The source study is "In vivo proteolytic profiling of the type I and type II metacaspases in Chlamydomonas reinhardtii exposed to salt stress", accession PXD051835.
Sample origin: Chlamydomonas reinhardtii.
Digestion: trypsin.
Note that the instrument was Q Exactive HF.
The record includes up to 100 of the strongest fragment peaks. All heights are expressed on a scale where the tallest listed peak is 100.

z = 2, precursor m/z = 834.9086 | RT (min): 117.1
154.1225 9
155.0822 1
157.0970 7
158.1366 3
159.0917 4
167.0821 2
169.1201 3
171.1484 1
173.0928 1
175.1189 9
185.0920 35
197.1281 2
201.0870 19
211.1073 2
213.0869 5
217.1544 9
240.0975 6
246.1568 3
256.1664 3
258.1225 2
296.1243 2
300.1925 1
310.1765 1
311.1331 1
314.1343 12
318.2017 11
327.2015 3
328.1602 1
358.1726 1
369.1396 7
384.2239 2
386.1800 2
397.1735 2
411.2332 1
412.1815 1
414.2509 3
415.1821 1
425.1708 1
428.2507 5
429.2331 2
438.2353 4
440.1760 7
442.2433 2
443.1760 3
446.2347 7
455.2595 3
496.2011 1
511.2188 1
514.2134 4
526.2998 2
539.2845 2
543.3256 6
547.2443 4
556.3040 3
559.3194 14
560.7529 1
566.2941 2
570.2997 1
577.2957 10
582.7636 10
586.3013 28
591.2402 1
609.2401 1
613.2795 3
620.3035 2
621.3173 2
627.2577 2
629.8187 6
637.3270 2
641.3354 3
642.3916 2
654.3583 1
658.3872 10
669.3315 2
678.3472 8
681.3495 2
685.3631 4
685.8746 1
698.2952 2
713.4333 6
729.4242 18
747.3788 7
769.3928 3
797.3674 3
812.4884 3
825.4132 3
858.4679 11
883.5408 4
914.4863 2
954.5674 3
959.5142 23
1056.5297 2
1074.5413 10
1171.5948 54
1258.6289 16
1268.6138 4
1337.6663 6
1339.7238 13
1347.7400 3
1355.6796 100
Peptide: [+42.0106]-AAEPSPDTEAVLEAAR (very strong, 99%)
Modified residues: acetylation on the N-terminus
Molecular formula: C70H113N19O28
Theoretical neutral mass: 1667.8002 Da
Share of listed intensity explained: 67%
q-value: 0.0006
Protein: Uncharacterized protein (CHLRE_08g359650v5, A0A2K3DGD0)
Precursor neutral mass: 1667.803 Da
Residues the ladder does not order: A1-A2, E13-A14
Ions assigned: 157.0970 is a2, 167.0821 is b2-H2O, 173.0928 is int. AE-CO, 175.1189 is y1, 185.0920 is b2, 201.0870 is int. AE, 213.0869 is int. PD, 246.1568 is y2, 296.1243 is b3-H2O, 314.1343 is b3, 397.1735 is int. PSPD, 443.1760 is int. PDTE, 446.2347 is y4, 514.2134 is int. PDTEA, 559.3194 is y5, 577.2957 is y11-H2O^2+, 586.3013 is y11^2+, 613.2795 is int. PDTEAV, 627.2577 is int. PSPDTE, 629.8187 is y12^2+, 658.3872 is y6, 669.3315 is y13-H2O^2+, 678.3472 is y13^2+, 729.4242 is y7, 858.4679 is y8, 959.5142 is y9, 1056.5297 is y10-H2O, 1074.5413 is y10, 1171.5948 is y11, 1258.6289 is y12, 1337.6663 is y13-H2O, 1355.6796 is y13